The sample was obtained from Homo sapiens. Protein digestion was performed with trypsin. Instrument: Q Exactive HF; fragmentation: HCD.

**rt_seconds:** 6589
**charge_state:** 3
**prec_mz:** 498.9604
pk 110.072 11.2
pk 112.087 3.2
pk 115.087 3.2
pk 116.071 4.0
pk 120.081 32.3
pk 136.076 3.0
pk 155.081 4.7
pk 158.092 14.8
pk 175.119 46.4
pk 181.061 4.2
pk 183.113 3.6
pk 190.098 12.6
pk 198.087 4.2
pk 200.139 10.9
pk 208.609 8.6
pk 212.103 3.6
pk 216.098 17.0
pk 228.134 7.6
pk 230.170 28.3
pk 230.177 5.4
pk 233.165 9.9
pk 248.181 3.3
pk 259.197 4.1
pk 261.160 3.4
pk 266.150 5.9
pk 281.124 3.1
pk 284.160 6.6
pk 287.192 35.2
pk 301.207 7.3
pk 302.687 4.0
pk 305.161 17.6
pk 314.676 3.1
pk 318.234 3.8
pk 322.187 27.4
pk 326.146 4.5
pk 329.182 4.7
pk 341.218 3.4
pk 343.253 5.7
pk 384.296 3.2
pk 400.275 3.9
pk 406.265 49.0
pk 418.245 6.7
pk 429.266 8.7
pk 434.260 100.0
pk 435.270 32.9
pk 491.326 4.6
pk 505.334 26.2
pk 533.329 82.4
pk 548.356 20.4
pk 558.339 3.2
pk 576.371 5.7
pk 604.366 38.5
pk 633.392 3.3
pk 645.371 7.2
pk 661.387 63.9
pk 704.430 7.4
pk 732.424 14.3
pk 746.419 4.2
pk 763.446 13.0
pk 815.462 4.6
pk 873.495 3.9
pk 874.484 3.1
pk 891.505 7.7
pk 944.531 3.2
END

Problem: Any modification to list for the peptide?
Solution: Yes (a TMT 6/10/11-plex tag on the N-terminus).

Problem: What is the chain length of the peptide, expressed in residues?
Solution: 12 residues.

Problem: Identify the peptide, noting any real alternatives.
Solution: [TMT6plex]-GFVAGATNILFR, 99%

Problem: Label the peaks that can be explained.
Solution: y1 +R = 175.119; y2 +F = 322.187; y3 +L = 435.270; y4 +I = 548.356; y6 +TN = 763.446; y8 +GA = 891.505; b1 +[TMT6plex]-G = 287.192; b2 +F = 434.260; b3 +V = 533.329; b4 +A = 604.366; b5 +G = 661.387; b6 +A = 732.424; y1-NH3 = 158.092; y2-NH3 = 305.161; y3-NH3 = 418.245; y5-NH3 = 645.371; y6-NH3 = 746.419; y8-H2O = 873.495; y8-NH3 = 874.484; y9-H2O = 944.531; b7-H2O = 815.462; a1 = 259.197; a2 = 406.265; a3 = 505.334; a4 = 576.371; a5 = 633.392; a6 = 704.430; TN-H2O internal = 198.087; NI-CO internal = 200.139; TN internal = 216.098; NI internal = 228.134; LF-CO internal = 233.165; LF internal = 261.160; TNI internal = 329.182; NIL internal = 341.218; imm(R-NH3) = 112.087; imm(F) = 120.081; whole tag = 230.170

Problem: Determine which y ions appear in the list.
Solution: y1, y2, y3, y4, y6 and y8.

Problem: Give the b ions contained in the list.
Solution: b1, b2, b3, b4, b5 and b6.